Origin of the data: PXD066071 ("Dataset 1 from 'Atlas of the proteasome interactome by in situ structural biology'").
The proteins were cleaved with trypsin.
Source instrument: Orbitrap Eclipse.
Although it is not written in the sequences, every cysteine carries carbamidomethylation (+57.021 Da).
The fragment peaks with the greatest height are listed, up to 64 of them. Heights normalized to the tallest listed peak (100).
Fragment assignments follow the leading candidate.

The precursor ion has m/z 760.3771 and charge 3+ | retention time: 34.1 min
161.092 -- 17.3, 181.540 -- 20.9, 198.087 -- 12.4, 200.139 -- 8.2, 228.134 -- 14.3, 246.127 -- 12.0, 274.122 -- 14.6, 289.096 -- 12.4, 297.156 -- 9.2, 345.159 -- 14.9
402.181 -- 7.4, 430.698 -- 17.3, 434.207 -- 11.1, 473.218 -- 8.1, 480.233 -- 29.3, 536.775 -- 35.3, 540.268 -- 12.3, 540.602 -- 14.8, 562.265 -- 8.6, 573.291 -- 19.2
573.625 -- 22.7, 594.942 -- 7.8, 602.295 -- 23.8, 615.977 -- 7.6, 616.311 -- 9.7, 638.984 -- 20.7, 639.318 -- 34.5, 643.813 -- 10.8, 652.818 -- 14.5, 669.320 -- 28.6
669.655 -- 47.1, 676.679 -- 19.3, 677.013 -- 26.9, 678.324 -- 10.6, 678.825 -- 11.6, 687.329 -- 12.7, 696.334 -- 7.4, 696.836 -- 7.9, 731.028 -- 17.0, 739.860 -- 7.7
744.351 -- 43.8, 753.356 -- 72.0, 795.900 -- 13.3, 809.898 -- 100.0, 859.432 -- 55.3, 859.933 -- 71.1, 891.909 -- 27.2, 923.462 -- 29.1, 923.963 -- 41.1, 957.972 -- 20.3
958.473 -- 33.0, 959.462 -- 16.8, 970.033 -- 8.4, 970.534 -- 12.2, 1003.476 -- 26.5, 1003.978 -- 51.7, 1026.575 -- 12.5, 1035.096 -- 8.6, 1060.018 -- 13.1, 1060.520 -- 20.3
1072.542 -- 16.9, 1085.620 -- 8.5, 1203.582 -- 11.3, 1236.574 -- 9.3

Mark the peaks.
- 161.092: y2
- 200.139: internal-NI-CO
- 228.134: internal-NI
- 246.127: internal-CL-CO
- 274.122: internal-CL
- 289.096: internal-QC
- 345.159: internal-CLA
- 402.181: internal-QCL
- 430.698: b7++
- 434.207: y4
- 473.218: internal-QCLA
- 480.233: b8++
- 536.775: b9++
- 562.265: y5
- 602.295: b10++
- 643.813: b11-H2O++
- 652.818: b11++
- 687.329: b12-H2O++
- 696.334: b12++
- 696.836: b12++ 13C
- 744.351: b13-H2O++
- 753.356: b13++
- 809.898: b14++
- 859.432: b15++
- 859.933: b15++ 13C
- 923.462: b16++
- 923.963: b16++ 13C
- 958.473: y9-NH3
- 959.462: b8
- 1003.476: b17++
- 1003.978: b17++ 13C
- 1060.018: b18++
- 1060.520: b18++ 13C
- 1072.542: b9
- 1203.582: b10

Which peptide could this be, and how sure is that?
#1 HLEEHVDVLMTSNIVQCLAA, 99%

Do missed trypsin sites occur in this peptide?
No missed sites.

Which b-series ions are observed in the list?
b7, b8, b9, b10, b11, b12, b13, b14, b15, b16, b17 and b18.

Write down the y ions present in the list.
y2, y4 and y5.